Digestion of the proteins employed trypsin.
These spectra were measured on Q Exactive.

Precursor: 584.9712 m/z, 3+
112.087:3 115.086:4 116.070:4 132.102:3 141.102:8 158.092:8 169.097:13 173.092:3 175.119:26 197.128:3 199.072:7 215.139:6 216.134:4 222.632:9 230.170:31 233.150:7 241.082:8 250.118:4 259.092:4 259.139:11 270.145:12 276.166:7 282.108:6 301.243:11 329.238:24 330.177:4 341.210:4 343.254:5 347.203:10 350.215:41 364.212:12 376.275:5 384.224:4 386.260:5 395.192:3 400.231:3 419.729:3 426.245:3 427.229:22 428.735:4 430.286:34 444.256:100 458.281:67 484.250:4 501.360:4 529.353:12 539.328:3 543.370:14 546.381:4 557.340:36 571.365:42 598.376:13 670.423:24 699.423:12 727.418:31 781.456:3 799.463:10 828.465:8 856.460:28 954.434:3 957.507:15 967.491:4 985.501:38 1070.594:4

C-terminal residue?
Arginine (R).

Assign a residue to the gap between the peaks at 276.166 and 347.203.
For a gap of 71.037, the match is alanine (A), with residue mass 71.037.

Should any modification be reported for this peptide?
Yes. The peptide carries the following: a TMT 6/10/11-plex tag on the N-terminus and phosphorylation on S4.

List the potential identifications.
(+229.16)-VTVS(+79.97)EEEILPATR [almost certain, 99%]

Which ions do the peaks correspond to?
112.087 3 imm R-NH3
115.086 4 ?
116.070 4 ?
132.102 3 ?
141.102 8 internal PA-CO
158.092 8 y1-NH3
169.097 13 internal PA
173.092 3 internal AT
175.119 26 y1
197.128 3 ?
199.072 7 ?
215.139 6 ?
216.134 4 ?
222.632 9 y4^2
230.170 31 intact tag
233.150 7 ?
241.082 8 internal EE-H2O
250.118 4 ?
259.092 4 internal EE
259.139 11 y2-NH3
270.145 12 internal PAT
276.166 7 y2
282.108 6 ?
301.243 11 a1
329.238 24 b1
330.177 4 y3-NH3
341.210 4 ?
343.254 5 ?
347.203 10 y3
350.215 41 ?
364.212 12 ?
376.275 5 ?
384.224 4 ?
386.260 5 ?
395.192 3 ?
400.231 3 ?
419.729 3 ?
426.245 3 y4-H2O
427.229 22 y4-NH3
428.735 4 ?
430.286 34 b2
444.256 100 y4
458.281 67 ?
484.250 4 ?
501.360 4 a3
529.353 12 b3
539.328 3 y5-H2O
543.370 14 ?
546.381 4 ?
557.340 36 y5
571.365 42 ?
598.376 13 b4-H3PO4
670.423 24 y6
699.423 12 ?
727.418 31 b5-H3PO4
781.456 3 y7-H2O
799.463 10 y7
828.465 8 ?
856.460 28 b6-H3PO4
954.434 3 b6
957.507 15 ?
967.491 4 ?
985.501 38 b7-H3PO4
1070.594 4 ?

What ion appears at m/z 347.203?
m/z 347.203 is assigned as y3, that is, the last 3 residues (ATR), charge 1+.

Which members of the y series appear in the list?
y1, y2, y3, y4, y5, y6 and y7.